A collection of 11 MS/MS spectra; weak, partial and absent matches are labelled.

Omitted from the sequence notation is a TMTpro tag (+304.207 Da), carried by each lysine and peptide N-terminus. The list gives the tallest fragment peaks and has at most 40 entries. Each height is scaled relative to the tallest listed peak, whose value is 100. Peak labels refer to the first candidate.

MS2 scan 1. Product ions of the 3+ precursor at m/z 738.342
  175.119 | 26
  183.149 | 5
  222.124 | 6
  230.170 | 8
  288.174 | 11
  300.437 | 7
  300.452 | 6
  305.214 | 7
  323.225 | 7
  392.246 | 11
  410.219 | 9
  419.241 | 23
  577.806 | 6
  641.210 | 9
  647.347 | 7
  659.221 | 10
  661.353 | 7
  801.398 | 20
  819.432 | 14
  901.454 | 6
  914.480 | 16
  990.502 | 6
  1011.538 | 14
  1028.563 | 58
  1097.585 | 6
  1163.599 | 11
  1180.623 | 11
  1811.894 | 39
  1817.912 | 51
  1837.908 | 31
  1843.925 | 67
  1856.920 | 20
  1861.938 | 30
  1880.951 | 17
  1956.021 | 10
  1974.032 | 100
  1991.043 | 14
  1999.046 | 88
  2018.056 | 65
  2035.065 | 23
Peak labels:
y1	175.119
y4^2	288.174
whole tag	305.214
b1	392.246
y3	419.241
b3-H3PO4	647.347
y7-NH3	801.398
b5-H3PO4	819.432
y8-NH3	914.480
y9-NH3	1011.538
y9	1028.563
y10-H3PO4	1097.585
Best candidate: SWS[+79.9663]TATS[+79.9663]PLGGERPFR, moderate, 65% / SWST[+79.9663]ATS[+79.9663]PLGGERPFR, very low, 25% / S[+79.9663]WSTATS[+79.9663]PLGGERPFR, very low, 5%

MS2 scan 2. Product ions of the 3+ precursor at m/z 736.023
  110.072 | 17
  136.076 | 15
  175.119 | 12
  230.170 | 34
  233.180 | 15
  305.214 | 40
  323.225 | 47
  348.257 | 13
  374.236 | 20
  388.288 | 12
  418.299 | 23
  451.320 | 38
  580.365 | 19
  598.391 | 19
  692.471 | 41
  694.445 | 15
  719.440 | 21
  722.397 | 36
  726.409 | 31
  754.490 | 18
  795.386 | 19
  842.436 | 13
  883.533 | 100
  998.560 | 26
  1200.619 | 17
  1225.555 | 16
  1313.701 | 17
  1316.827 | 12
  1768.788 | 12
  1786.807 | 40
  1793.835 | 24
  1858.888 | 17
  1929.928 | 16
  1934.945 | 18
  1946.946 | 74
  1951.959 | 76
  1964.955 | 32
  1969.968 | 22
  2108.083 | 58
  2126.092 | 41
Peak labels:
Imm-Y	136.076
whole tag	305.214
y1	451.320
y2	598.391
y3	754.490
b4-H3PO4	795.386
y4	883.533
y5	998.560
y7	1200.619
b8-H3PO4	1225.555
y8	1313.701
Best candidate: S[+79.9663]YEEISDDERFK, very high, 99%

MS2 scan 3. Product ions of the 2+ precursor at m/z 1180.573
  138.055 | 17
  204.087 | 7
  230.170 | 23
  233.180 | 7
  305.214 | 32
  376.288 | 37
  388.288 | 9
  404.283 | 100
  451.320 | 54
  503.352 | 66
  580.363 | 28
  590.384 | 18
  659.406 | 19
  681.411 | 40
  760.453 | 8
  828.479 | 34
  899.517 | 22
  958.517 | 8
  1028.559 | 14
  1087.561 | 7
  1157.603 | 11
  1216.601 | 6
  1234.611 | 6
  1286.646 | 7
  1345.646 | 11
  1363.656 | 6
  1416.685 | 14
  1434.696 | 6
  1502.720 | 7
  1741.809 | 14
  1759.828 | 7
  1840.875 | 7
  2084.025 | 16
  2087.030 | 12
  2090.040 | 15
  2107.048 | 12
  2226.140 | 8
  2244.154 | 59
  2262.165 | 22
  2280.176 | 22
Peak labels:
whole tag	305.214
a1	376.288
b1	404.283
y1	451.320
b2	503.352
y2	580.363
b3	590.384
b4-H3PO4	659.406
y3	681.411
b5-H3PO4	760.453
y4	828.479
y5	899.517
y6	1028.559
y7	1157.603
b9-H3PO4	1234.611
y8	1286.646
b10-H3PO4	1363.656
b11-H3PO4	1434.696
y10	1502.720
y13-H3PO4	1759.828
Best candidate: VVSS[+79.9663]TSEEEEAFTEK, moderate, 65% / VVSST[+79.9663]SEEEEAFTEK, very low, 35%

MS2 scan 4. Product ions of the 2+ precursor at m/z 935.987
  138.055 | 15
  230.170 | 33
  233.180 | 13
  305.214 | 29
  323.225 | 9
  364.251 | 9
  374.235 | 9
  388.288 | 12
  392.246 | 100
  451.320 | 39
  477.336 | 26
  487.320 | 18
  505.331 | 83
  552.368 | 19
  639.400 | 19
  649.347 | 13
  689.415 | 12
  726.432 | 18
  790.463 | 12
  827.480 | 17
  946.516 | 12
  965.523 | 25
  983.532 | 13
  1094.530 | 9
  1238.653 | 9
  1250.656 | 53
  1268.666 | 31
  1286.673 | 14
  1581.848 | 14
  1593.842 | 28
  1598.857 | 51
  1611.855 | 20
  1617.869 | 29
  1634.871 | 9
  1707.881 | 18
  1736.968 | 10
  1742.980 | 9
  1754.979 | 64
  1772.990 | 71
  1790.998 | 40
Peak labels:
whole tag	305.214
a1	364.251
b1	392.246
y1	451.320
a2	477.336
b2-H2O	487.320
b2	505.331
y2	552.368
y3	639.400
b4	689.415
y4	726.432
b5	790.463
y5	827.480
b7-H3PO4	946.516
y7-H3PO4	983.532
y10-H3PO4	1268.666
Best candidate: SLPSTSS[+79.9663]TSSTK, low, 55% / SLPSTS[+79.9663]STSSTK, low, 40%

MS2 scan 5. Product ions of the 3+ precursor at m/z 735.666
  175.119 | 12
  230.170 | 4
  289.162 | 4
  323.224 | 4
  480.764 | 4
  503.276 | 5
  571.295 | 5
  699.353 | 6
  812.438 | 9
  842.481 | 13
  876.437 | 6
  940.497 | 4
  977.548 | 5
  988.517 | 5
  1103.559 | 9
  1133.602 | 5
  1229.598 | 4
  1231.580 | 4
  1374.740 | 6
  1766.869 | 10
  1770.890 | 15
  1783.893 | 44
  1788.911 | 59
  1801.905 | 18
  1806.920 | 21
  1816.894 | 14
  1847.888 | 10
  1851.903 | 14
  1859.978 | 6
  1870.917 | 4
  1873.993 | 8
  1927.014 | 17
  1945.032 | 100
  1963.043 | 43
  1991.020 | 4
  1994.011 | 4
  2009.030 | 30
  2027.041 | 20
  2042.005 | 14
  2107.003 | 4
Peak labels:
y1	175.119
y2	289.162
y5-CH4SO	571.295
y6-CH4SO	699.353
y7-CH4SO	812.438
y7	876.437
y8-CH4SO	940.497
b8-H3PO4	1231.580
Best candidate: S[+79.9663]VSRGSY[+79.9663]QLQAQM[+15.9949]NR, very low, 10% / SVSRGS[+79.9663]Y[+79.9663]QLQAQM[+15.9949]NR, very low, 10% / S[+79.9663]VSRGS[+79.9663]YQLQAQM[+15.9949]NR, very low, 10% / SVS[+79.9663]RGS[+79.9663]YQLQAQM[+15.9949]NR, very low, 10% / another sequence or form, low, 60%

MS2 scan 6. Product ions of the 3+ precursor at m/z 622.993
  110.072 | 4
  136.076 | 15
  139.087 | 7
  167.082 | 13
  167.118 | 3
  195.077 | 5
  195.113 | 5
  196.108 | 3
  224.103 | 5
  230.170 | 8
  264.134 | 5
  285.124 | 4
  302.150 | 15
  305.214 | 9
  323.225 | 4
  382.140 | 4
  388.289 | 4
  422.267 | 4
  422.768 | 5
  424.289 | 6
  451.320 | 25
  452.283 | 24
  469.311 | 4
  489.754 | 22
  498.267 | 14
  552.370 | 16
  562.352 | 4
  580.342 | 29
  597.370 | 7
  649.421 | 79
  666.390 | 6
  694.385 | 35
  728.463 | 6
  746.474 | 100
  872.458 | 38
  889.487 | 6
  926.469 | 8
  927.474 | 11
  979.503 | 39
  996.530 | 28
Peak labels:
Imm-Y	136.076
int. PP-CO	167.118
int. PP	195.113
whole tag	305.214
y5^2	422.267
a1	424.289
y1	451.320
b1	452.283
y2	552.370
b2	580.342
y3	649.421
a3	666.390
b3	694.385
y4-H2O	728.463
y4	746.474
b5-H3PO4	926.469
Best candidate: FQNYS[+79.9663]PPPTK, very high, 99%

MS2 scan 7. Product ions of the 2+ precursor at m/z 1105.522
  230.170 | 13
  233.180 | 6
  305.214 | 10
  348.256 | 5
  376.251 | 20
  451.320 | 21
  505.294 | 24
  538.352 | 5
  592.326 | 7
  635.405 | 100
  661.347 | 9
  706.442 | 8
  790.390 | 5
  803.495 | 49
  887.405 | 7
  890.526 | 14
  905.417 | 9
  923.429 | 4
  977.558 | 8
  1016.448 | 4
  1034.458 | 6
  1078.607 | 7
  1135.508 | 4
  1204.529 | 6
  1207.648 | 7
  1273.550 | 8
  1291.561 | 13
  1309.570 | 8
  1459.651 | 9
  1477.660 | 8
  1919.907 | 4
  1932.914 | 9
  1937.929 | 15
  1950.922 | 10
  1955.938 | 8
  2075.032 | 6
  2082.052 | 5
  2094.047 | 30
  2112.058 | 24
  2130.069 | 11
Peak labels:
whole tag	305.214
a1	348.256
b1	376.251
y1	451.320
b2	505.294
y2	538.352
b3	592.326
y3	635.405
b4-H3PO4	661.347
y4	706.442
b5-H3PO4	790.390
y5	803.495
y6	890.526
b6-H3PO4	905.417
y7	977.558
b7-H3PO4	1034.458
y8	1078.607
b8-H3PO4	1135.508
y9	1207.648
b10-H3PO4	1309.570
b12-H3PO4	1477.660
Best candidate: AESS[+79.9663]EDETSSPAPSK, very high, 98%

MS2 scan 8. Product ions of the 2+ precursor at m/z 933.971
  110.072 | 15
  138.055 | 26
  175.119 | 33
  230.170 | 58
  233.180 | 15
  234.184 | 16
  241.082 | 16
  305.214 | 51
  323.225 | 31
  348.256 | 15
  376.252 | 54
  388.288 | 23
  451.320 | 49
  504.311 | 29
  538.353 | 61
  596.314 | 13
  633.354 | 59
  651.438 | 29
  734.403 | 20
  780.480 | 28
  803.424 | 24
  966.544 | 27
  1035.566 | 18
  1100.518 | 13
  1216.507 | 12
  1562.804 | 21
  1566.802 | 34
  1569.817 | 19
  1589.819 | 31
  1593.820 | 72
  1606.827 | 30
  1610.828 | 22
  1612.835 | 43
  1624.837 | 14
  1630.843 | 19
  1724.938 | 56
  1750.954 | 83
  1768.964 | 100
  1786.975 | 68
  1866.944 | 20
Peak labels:
whole tag	305.214
a1	348.256
b1	376.252
y1	451.320
b2	504.311
y2	538.353
b3	633.354
y3	651.438
b4	734.403
y4	780.480
b5-H3PO4	803.424
y6	966.544
y7-H3PO4	1035.566
b8	1216.507
prec	1866.944
Best candidate: AQETS[+79.9663]GEEISK, very high, 99%

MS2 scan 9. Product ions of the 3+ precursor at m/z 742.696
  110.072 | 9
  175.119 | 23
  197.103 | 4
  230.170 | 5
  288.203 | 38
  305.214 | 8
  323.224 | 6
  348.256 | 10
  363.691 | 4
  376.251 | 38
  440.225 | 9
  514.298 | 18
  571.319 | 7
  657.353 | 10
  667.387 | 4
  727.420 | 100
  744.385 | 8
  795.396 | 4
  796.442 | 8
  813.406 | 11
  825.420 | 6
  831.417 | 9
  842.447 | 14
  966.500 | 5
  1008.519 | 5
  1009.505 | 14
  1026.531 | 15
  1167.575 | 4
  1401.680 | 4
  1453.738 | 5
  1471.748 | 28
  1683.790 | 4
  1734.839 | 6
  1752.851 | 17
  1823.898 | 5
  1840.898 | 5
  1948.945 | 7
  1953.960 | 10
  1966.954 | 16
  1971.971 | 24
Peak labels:
y1	175.119
y2	288.203
whole tag	305.214
a1	348.256
b1	376.251
int. GRPE	440.225
y4	514.298
b4-H3PO4	657.353
y6	727.420
b5-H3PO4	744.385
y7-NH3	825.420
b6-H3PO4	831.417
y7	842.447
y9-H2O	1008.519
y9-NH3	1009.505
y9	1026.531
y11-NH3	1167.575
b12-H3PO4	1401.680
y14-H2O	1453.738
y14	1471.748
y17-H3PO4	1752.851
b16-H3PO4	1840.898
Best candidate: APS[+79.9663]DSSLGTPSDGRPELR, moderate, 80% / APSDS[+79.9663]SLGTPSDGRPELR, very low, 10%

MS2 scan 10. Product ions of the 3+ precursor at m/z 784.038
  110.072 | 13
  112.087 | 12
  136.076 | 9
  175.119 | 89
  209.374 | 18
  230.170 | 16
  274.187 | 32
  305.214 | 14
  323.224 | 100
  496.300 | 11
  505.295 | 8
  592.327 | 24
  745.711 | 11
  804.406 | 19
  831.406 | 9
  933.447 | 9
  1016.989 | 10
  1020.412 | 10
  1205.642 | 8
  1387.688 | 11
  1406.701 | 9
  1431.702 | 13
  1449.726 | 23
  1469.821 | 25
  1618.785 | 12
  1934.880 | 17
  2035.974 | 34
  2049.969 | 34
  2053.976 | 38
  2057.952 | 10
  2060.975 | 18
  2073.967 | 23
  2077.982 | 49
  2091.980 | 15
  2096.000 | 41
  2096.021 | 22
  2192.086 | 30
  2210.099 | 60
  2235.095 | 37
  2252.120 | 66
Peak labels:
Imm-R-NH3	112.087
y1	175.119
whole tag	305.214
b3	592.327
b5	804.406
b6	933.447
b16-H3PO4	2077.982
Best candidate: TGEPDEEEGTFRSS[+79.9663]IRR, low, 40% / TGEPDEEEGTFRS[+79.9663]SIRR, very low, 35% / TGEPDEEEGT[+79.9663]FRSSIRR, very low, 15%

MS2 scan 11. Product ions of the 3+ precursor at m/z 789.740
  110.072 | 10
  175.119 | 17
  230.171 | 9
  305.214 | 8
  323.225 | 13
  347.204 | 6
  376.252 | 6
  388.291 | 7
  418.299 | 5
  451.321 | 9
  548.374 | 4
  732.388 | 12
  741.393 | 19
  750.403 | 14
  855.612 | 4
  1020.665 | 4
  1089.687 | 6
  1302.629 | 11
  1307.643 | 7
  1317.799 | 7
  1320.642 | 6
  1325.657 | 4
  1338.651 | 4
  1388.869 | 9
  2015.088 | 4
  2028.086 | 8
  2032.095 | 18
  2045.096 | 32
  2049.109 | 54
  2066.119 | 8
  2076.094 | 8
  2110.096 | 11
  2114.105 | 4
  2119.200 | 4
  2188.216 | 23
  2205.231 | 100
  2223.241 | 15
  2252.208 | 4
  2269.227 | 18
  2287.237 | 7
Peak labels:
Imm-H	110.072
y1	175.119
whole tag	305.214
y3	347.204
b1	418.299
b6	1020.665
b7-H3PO4	1089.687
b9-H3PO4	1317.799
Best candidate: LVRPLHS[+79.9663]VEVM[+15.9949]ETETAR, high, 85% / another sequence or form, very low, 15%

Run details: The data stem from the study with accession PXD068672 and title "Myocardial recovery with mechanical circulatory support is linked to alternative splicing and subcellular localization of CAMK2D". Sample: Homo sapiens. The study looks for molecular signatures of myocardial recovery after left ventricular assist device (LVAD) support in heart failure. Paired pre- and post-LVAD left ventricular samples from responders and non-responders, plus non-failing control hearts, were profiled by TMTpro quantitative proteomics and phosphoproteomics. The proteins were cleaved with trypsin. Data acquired on Q Exactive HF-X. Fragment peaks have been charge-reduced to 1+ wherever their charge could be determined.